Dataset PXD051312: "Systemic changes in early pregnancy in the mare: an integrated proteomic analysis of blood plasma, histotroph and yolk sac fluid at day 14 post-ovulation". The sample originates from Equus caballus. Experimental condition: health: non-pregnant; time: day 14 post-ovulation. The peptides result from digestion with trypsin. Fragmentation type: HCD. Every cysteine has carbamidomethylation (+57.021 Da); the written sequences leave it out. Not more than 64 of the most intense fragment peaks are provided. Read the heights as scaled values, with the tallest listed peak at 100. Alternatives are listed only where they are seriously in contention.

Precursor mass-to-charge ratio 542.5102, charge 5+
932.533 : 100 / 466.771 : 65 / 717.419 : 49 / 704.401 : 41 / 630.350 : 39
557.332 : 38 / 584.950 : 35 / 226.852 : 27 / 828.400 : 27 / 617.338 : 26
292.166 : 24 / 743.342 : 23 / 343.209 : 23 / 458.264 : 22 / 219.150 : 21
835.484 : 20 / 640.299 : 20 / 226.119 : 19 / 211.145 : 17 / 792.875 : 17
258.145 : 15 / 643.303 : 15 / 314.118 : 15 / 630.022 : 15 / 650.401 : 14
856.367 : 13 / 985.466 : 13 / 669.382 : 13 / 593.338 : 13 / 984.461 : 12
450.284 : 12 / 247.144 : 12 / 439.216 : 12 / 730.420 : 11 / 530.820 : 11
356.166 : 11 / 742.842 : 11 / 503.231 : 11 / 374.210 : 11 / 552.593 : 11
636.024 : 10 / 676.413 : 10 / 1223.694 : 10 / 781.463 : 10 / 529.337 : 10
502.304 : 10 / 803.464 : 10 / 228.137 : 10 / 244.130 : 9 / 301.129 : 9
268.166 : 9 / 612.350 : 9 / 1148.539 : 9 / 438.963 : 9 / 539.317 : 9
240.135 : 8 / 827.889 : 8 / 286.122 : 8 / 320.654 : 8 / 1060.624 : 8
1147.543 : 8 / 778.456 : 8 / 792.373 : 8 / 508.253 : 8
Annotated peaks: 211.145 internal-PI, 219.150 internal-VF-CO, 228.137 internal-VQ, 240.135 b2-H2O, 244.130 internal-DK, 247.144 internal-VF, 258.145 b2, 292.166 internal-YK, 374.210 internal-PIY, 450.284 y3, 458.264 b4, 466.771 y8 2+, 502.304 internal-KPIY, 529.337 a5, 530.820 y9 2+, 539.317 b5-H2O, 557.332 b5, 593.338 y15 3+, 612.350 y10 2+, 636.024 y16 3+, 650.401 y5, 704.401 b6, 717.419 y12 2+, 778.456 y6, 781.463 y13 2+, 803.464 b7, 835.484 y7, 932.533 y8, 1060.624 y9, 1223.694 y10
Best candidate: KESLVFVQTDKPIYKPGQTVKFR
Confidence in the match: 99%
Molecular formula: C126H202N32O34 | Calculated monoisotopic mass: 2707.5061 Da | Precursor mass error: +3.1 ppm | Bond coverage: 15 of 22 | Source protein: Alpha-2-macroglobulin (A2M, F6RI47) | Position in protein: 125-147 | Species: Equus caballus | Neutral mass: 2707.515 Da | Order taken from the database: K1-E2, S3-L4, T9-D10, P12-I13, T19-V20, K21-R23